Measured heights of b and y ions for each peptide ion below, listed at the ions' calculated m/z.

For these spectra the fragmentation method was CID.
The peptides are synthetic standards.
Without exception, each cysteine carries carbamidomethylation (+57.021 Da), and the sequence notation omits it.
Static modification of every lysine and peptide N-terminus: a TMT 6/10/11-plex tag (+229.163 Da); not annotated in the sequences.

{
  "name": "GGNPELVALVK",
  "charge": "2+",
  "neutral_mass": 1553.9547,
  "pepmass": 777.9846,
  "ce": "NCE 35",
  "masses": [287.192,344.213,376.276,458.256,475.344,555.309,588.428,659.465,684.351,758.534,797.435,871.618,896.504,967.541,1000.660,1080.625,1097.713,1179.693,1211.756,1268.778],
  "heights": [6,13,79,80,51,6,47,100,73,46,67,43,74,61,7,59,87,51,6,5],
  "assignment": ["b1","b2","y1","b3","y2","b4","y3","y4","b5","y5","b6","y6","b7","b8","y7","b9","y8","b10","y9","y10"]
}

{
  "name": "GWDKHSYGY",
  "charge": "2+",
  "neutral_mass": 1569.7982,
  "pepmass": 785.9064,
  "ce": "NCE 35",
  "masses": [287.192,473.271,492.261,541.811,585.327,588.298,626.257,642.814,666.859,695.369,945.556,983.515,1082.615,1098.542,1284.621],
  "heights": [4,13,1,39,27,100,6,2,24,41,9,80,3,7,3],
  "assignment": ["b1","b2","y6^2","b5^2","b6^2","b3","y5","y8^2","b7^2","b8^2","b4","y6","b5","y7","y8"]
}

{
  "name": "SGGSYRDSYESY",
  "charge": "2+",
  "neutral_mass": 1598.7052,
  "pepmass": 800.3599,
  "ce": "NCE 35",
  "masses": [269.113,317.202,374.224,419.224,431.245,476.738,518.277,520.254,601.786,648.251,666.307,681.341,709.823,763.278,837.442,919.379,952.469,1039.501,1082.443,1169.475,1202.564,1226.496,1283.517,1331.607],
  "heights": [4,4,1,7,3,61,8,7,14,2,100,9,41,1,2,2,7,1,3,2,2,3,11,3],
  "assignment": ["y2","b1","b2","b6^2","b3","b7^2","b4","b8^2","b9^2","y5","b10^2","b5","b11^2","y6","b6","y7","b7","b8","y8","y9","b9","y10","y11","b10"]
}

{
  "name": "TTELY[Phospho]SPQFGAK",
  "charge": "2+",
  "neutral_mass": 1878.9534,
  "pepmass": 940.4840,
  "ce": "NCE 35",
  "masses": [331.218,376.276,432.266,447.313,504.334,561.308,651.403,674.392,775.379,779.461,876.514,917.422,963.546,1004.454,1101.507,1206.576,1229.565,1319.660,1376.634,1433.655,1448.702,1504.692,1549.750],
  "heights": [12,34,13,13,45,55,52,34,2,9,100,53,53,29,3,34,32,38,26,11,1,26,16],
  "assignment": ["b1","y1","b2","y2","y3","b3","y4","b4","y11^2","y5","y6","b5","y7","b6","b7","y8","b8","y9","b9","b10","y10","b11","y11"]
}

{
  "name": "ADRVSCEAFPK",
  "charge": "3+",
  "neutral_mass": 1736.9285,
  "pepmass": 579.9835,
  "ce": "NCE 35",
  "masses": [237.168,286.671,301.207,310.702,376.276,379.722,416.234,459.737,473.328,524.258,559.777,620.397,633.311,661.858,681.837,691.434,719.372,820.477,980.507,1047.509,1067.539,1118.546,1166.608,1265.615],
  "heights": [11,6,2,2,17,2,14,7,100,34,56,20,34,24,3,25,3,4,1,2,1,5,1,10],
  "assignment": ["y2^2","b3^2","b1","y3^2","y1","b5^2","b2","b6^2","y2","b7^2","b8^2","y3","b9^2","y9^2","b10^2","y4","y10^2","y5","y6","b7","y7","b8","y8","b9"]
}

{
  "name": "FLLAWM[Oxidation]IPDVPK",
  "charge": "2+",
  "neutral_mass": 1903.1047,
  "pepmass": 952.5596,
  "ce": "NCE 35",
  "masses": [376.276,377.239,473.328,490.323,572.397,603.407,674.444,687.424,784.477,860.523,897.561,1007.559,1044.596,1120.643,1230.675,1301.713,1332.722,1414.797,1431.791,1528.844],
  "heights": [23,18,82,25,70,36,52,5,100,34,20,34,14,57,14,11,27,5,16,2],
  "assignment": ["y1","b1","y2","b2","y3","b3","b4","y4","y5","b5","y6","b6","y7","b7","y8","y9","b9","y10","b10","b11"]
}

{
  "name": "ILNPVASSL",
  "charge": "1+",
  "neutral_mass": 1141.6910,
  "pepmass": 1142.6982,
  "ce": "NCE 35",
  "masses": [343.254,456.338,570.381,573.324,667.434,687.367,766.502,800.451,837.540,924.572,1011.604],
  "heights": [9,29,100,10,26,2,79,2,96,68,34],
  "assignment": ["b1","b2","b3","y6","b4","y7","b5","y8","b6","b7","b8"]
}

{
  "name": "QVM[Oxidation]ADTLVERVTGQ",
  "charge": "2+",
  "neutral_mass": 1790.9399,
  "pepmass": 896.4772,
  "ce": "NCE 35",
  "masses": [358.229,457.297,560.315,604.333,675.370,689.358,694.874,717.867,744.408,788.426,790.397,794.932,823.443,901.510,1002.558,1004.528,1103.597,1117.585,1188.622,1232.639,1335.657,1434.726],
  "heights": [19,17,18,6,3,10,10,17,7,9,44,11,47,3,100,9,10,9,14,9,8,13],
  "assignment": ["b1","b2","y5","b3","b4","y6","b10^2","y13^2","b11^2","y7","b5","b12^2","b13^2","y8","y9","b7","b8","y10","y11","b9","y12","y13"]
}

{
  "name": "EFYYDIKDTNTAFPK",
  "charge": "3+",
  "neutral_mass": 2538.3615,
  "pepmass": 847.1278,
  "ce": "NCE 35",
  "masses": [359.213,376.276,473.328,506.281,620.397,669.345,691.434,709.392,740.432,766.906,792.482,796.974,817.429,832.408,874.451,906.525,924.975,936.019,947.435,960.493,1007.572,1017.551,1034.027,1060.519,1082.554,1091.085,1122.599,1532.804,1592.941],
  "heights": [8,11,54,9,14,9,12,10,10,85,9,100,11,11,21,7,10,7,59,35,24,13,46,5,4,21,8,2,1],
  "assignment": ["b1","y1","y2","b2","y3","b3","y4","b7^2","y9^2","b8^2","y5","y10^2","b9^2","b4","b10^2","y6","b11^2","y12^2","b5","b12^2","y7","y13^2","b13^2","b6","b14^2","y14^2","y8","b8","y10"]
}

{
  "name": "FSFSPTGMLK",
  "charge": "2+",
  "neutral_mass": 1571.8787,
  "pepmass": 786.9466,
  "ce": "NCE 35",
  "masses": [376.276,377.239,438.265,464.271,481.781,489.360,611.339,620.400,677.422,698.371,875.522,896.472,953.493,962.554,1084.533,1109.623,1196.655,1197.618],
  "heights": [32,28,1,26,1,20,35,8,20,67,100,8,8,50,19,22,43,39],
  "assignment": ["y1","b1","y6^2","b2","y7^2","y2","b3","y3","y4","b4","y6","b6","b7","y7","b8","y8","y9","b9"]
}

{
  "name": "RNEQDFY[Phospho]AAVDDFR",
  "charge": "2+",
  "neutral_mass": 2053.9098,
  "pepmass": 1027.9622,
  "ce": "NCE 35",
  "masses": [322.187,386.271,437.214,500.314,552.241,592.245,629.357,631.774,649.758,651.310,667.292,702.811,713.787,722.347,752.345,757.415,778.309,793.384,809.859,835.330,867.372,872.442,940.906,1019.511,1036.414,1183.482,1262.540,1298.509,1333.578,1404.615,1426.568,1503.683,1555.610,1618.710,1669.653,1733.737,1880.805],
  "heights": [56,7,24,8,5,2,17,3,2,6,4,8,1,8,7,18,18,12,4,2,11,100,8,35,4,70,7,6,4,7,2,9,3,40,5,71,5],
  "assignment": ["y2","b1","y3","b2","y4","y9^2","b3","b7^2","y10^2","y5","b8^2","b9^2","y11^2","y6","b10^2","b4","y12^2","y7","b11^2","y13^2","b12^2","b5","b13^2","b6","y8","y9","b7","y10","b8","b9","y11","b10","y12","b11","y13","b12","b13"]
}